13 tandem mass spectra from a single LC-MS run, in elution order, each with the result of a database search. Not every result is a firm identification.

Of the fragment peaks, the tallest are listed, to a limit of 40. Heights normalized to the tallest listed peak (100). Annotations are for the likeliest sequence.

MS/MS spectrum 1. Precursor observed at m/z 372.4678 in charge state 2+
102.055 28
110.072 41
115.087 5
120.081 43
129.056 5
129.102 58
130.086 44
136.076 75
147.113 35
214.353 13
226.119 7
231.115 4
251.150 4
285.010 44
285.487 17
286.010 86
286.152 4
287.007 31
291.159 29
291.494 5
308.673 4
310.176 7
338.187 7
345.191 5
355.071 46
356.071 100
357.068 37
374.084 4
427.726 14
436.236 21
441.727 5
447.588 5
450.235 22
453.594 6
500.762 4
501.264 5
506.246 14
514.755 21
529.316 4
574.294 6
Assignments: no assignments
Peptide call: unidentified

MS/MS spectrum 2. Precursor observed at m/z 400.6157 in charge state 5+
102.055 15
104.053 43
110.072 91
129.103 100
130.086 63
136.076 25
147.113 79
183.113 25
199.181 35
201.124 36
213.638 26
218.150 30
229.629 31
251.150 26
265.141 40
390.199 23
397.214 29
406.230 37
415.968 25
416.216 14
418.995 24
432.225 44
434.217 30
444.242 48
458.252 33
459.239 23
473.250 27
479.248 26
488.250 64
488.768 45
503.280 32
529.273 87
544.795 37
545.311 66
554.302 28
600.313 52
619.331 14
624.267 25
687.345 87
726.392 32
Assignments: no assignments
Peptide call: unknown

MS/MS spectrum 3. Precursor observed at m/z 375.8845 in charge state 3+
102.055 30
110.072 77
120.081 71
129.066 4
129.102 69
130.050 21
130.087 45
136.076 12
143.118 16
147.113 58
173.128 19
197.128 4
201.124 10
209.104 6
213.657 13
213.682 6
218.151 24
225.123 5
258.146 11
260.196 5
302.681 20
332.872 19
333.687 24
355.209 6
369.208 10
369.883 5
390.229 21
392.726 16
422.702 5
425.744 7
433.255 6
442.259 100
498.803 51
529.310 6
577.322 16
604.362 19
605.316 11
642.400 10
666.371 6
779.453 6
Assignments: y1 +K at 147.113; y2 +A at 218.151; y3 +H at 355.209; y7²⁺ at 392.726; y8²⁺ +V at 442.259; y9²⁺ +I at 498.803; y9³⁺ at 332.872; b1 +[Acetyl]-S at 130.050; y1-H2O at 129.102; y1-NH3 at 130.087; y2-NH3 at 201.124; y8-H2O²⁺ at 433.255; b2-H2O at 225.123; a1 at 102.055; parent-H2O³⁺ at 369.883; int HA at 209.104; H immonium at 110.072
Peptide call: [Acetyl]-SIVRSSVHAK 95%
Calculated mass: 1124.6302 Da; Taxon: Mus musculus

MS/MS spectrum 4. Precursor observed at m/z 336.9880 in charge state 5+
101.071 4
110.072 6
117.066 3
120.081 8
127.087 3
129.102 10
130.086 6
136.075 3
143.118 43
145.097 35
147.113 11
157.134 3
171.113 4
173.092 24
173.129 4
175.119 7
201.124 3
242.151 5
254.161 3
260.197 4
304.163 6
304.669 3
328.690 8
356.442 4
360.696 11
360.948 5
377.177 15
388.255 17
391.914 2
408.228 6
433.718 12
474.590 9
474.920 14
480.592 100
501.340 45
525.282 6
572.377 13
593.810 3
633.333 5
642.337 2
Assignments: y1 +R at 175.119; y2 +E at 304.163; y7²⁺ at 408.228; y9²⁺ +SF at 525.282; y10²⁺ +H at 593.810; y12³⁺ +PR at 480.592; b3 +AGL at 242.151; a2 at 101.071; H immonium at 110.072; F immonium at 120.081
Peptide call: AGLPRHSFGRNALER 85%
Calculated mass: 1679.8968 Da; Taxon: Mus musculus

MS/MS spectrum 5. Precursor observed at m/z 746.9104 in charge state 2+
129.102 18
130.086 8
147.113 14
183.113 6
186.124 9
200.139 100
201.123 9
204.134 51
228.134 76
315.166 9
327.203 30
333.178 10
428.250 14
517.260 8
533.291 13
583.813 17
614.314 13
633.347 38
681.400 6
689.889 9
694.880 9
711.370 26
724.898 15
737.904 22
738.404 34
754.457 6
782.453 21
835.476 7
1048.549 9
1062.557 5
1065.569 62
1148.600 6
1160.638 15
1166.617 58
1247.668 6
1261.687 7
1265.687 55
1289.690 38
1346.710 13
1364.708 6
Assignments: no assignments
Peptide call: unidentified

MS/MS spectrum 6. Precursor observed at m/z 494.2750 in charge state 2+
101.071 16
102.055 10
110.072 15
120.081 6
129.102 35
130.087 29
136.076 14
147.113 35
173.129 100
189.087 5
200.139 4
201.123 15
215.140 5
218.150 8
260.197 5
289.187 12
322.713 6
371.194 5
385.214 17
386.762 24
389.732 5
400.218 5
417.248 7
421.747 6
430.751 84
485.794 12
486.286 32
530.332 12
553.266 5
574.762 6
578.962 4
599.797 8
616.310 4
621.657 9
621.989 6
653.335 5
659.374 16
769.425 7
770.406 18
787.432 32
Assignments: y1 +K at 147.113; y2 +A at 218.150; y3 +A at 289.187; y4 +Q at 417.248; y5 +L at 530.332; y6 +E at 659.374; y7 +Q at 787.432; b2 +SI at 201.123; b7 at 770.406; y1-H2O at 129.102; y1-NH3 at 130.087; y2-H2O at 200.139; y4-NH3 at 400.218; y7-H2O at 769.425; y7-H2O²⁺ at 385.214; a2 at 173.129; int IQE at 371.194; Q immonium at 101.071; E immonium at 102.055
Peptide call: SIQELQAAK 90%
Calculated mass: 986.5397 Da; Taxon: Mus musculus

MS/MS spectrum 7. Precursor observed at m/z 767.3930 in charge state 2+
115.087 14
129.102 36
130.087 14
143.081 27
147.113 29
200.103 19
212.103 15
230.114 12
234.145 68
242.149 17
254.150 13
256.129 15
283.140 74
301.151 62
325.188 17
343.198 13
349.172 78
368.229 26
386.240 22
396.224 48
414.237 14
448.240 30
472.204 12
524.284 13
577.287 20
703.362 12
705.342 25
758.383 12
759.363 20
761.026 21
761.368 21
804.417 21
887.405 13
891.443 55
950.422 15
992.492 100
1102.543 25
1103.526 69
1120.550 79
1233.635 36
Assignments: y1 +K at 147.113; y8 at 891.443; y9 +T at 992.492; b3 +TPG at 256.129; y1-H2O at 129.102; y1-NH3 at 130.087; b6-H2O at 524.284; int AKVS at 386.240; int DAKV at 414.237
Peptide call: TPGTGKTDDAKVSEK 85%
Calculated mass: 1532.7682 Da; Taxon: Mus musculus

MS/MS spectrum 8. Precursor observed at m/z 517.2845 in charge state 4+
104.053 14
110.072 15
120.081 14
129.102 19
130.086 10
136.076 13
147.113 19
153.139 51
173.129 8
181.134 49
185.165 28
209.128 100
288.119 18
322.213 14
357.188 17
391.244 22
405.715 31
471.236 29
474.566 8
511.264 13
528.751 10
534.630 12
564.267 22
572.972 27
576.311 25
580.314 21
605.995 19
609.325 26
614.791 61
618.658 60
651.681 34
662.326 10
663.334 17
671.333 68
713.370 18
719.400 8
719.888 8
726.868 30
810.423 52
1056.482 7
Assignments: no assignments
Peptide call: unidentified

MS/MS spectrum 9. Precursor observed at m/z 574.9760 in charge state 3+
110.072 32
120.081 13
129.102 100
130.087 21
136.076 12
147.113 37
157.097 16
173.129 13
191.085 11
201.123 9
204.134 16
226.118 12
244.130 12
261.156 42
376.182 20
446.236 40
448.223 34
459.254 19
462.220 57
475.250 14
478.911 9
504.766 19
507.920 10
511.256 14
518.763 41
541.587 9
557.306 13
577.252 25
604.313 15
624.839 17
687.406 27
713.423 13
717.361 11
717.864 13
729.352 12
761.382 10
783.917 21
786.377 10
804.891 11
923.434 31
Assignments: no assignments
Peptide call: no peptide assigned

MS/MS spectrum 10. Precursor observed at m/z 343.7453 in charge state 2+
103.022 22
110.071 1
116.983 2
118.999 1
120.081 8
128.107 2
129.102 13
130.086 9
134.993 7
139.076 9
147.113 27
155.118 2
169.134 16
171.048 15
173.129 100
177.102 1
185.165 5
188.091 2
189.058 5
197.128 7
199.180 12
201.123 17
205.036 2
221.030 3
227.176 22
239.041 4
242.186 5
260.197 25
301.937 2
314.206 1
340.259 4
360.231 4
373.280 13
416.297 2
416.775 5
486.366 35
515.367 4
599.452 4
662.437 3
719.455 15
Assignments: no assignments
Peptide call: unidentified

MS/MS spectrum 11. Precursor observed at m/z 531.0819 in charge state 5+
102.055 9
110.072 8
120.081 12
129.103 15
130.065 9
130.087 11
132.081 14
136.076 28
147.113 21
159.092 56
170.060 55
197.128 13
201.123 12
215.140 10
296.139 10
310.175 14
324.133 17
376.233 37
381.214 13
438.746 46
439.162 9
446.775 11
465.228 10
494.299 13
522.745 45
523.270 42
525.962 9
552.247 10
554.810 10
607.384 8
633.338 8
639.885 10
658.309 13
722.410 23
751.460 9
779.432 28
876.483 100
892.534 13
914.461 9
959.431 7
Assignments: y1 +K at 147.113; y6 at 751.460; y6²⁺ at 376.233; y9²⁺ +EID at 554.810; y1-H2O at 129.103; y1-NH3 at 130.087; b10-H2O²⁺ at 658.309; a1 at 102.055; a2 at 215.140; H immonium at 110.072; F immonium at 120.081; Y immonium at 136.076
Peptide call: ELTELFHHYYPIEIDPHRTIK 60%
Probably co-isolated: WPGDILAYK/2 at m/z 531.79, with y2 at 310.175; y3 at 381.214; y4 at 494.299; y5 at 607.384; y6 at 722.410; y7 at 779.432; y8 at 876.483

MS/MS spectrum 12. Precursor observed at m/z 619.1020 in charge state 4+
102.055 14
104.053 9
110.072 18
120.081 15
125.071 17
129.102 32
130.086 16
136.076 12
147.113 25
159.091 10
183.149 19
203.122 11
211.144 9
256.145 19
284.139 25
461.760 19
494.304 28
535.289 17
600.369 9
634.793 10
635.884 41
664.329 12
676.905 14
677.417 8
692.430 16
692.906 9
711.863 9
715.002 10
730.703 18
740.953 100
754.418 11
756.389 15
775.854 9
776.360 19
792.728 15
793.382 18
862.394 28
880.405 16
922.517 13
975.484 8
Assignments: no assignments
Peptide call: none found

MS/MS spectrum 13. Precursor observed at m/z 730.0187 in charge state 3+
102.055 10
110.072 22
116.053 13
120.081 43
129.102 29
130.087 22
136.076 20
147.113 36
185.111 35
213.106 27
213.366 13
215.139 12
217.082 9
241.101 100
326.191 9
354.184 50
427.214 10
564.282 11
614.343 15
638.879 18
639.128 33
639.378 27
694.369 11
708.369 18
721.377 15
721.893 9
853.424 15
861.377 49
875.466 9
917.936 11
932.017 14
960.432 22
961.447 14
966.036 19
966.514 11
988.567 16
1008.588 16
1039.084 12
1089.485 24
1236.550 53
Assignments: y1 +K at 147.113; y10 at 1236.550; b6 at 853.424; b6²⁺ at 427.214; y1-H2O at 129.102; y1-NH3 at 130.087; y8-H2O at 961.447; y9-H2O at 1089.485; E immonium at 102.055; H immonium at 110.072; F immonium at 120.081
Peptide call: KHRHM[Oxidation]FVEQIDMDQVMK 35%

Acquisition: The sample was sourced from Mus musculus. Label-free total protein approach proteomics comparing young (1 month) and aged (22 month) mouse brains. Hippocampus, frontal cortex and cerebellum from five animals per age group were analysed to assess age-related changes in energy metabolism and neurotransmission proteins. Recorded for this sample: strain: C57BL/10J; extract: SDS lysate, MED FASP LysC and trypsin digest. Digestion protease: trypsin. Instrument = Q Exactive HF; fragmentation = HCD.